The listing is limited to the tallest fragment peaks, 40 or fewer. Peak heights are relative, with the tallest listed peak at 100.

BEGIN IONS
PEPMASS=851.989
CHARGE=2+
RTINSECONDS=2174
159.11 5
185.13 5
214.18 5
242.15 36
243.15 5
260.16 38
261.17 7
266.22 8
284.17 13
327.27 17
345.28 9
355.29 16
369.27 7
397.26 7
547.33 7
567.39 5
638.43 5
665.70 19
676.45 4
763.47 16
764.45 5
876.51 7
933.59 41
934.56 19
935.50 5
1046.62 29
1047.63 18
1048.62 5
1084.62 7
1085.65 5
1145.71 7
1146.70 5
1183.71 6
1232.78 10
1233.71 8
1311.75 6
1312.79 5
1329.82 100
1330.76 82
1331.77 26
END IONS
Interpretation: KAIAQILLEEGYINK
Chance of being right: 0.60
Close rivals: -
Annotation: b(12) 1329.82; b(12)++ 665.70; b(12)-H2O 1311.75; b(12) isotope 1330.76

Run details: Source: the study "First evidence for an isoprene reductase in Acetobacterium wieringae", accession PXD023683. The protease used was trypsin. Spectra were acquired by HCD fragmentation; the instrument was Orbitrap Fusion Lumos. MS2 resolution: low (0.5 m/z tolerance).